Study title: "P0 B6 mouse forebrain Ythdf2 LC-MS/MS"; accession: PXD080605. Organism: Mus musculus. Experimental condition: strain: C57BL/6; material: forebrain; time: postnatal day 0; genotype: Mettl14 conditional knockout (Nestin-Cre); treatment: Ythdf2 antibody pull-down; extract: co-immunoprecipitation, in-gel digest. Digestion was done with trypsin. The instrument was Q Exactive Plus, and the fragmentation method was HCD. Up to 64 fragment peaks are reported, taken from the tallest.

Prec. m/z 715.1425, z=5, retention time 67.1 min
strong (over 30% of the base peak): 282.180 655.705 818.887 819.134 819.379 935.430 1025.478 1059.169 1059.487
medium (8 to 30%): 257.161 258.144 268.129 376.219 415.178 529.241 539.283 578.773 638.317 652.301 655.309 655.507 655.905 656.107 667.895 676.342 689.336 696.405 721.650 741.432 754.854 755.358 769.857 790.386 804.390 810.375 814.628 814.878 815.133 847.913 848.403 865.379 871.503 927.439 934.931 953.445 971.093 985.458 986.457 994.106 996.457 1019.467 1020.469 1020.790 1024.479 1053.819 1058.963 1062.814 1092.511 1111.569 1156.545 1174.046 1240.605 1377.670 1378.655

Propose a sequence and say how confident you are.
LSVPTSEWQRGDVFTC(+71.04)SVMHEALHNHYTQK (high, 90%)

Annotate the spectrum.
b3-H2O (282.180), y26^3 (1059.169), y25^3 (1025.478), y27^5 2nd isotope (655.705), y15^2 isotope (935.430), y27^5 isotope (655.507), y27^5 (655.309), y16^2 (985.458), y7 (927.439), y14^2 (847.913), y12^2 isotope (755.358), y11^2 (689.336), y2-NH3 (258.144), y27^5 3rd isotope (655.905), y3 (376.219), y4 (539.283), y15^2 (934.931), y12^2 (754.854), y9 (1111.569), y24^3 (996.457), y5 (676.342), y11 (1377.670), y23^3 (953.445), y6 (790.386), y10 (1240.605), y2-H2O (257.161), y13^2 (804.390)